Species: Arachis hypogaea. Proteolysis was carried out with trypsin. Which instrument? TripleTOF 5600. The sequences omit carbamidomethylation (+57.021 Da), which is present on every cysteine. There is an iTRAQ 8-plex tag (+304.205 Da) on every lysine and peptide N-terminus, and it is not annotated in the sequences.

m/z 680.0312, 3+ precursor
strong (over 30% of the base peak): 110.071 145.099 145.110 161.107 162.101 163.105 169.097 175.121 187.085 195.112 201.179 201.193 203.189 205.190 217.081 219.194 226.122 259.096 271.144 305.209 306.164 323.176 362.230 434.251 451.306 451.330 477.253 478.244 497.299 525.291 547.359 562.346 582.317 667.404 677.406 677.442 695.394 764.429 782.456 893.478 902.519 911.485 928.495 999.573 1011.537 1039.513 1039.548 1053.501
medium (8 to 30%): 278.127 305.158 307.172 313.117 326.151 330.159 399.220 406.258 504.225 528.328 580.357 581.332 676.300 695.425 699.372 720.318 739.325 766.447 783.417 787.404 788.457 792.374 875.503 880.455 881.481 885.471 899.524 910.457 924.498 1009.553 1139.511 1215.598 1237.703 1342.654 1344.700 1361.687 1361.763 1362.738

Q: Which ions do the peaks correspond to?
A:
m/z 305.209: intact tag
m/z 362.230: b1
m/z 497.299: a2
m/z 525.291: b2
m/z 562.346: y2-H2O
m/z 580.357: y2
m/z 582.317: b3
m/z 667.404: a4
m/z 677.406: y3
m/z 695.394: b4
m/z 764.429: b5-H2O
m/z 788.457: y4-NH3
m/z 893.478: b6-H2O
m/z 902.519: y5
m/z 911.485: b6
m/z 999.573: y6
m/z 1011.537: a7
m/z 1039.548: b7
m/z 1344.700: b10-NH3
m/z 1361.687: b10

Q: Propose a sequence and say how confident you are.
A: {"GYGLSEQPPQPEK": "99%"}

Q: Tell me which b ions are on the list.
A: b1, b2, b3, b4, b6, b7 and b10.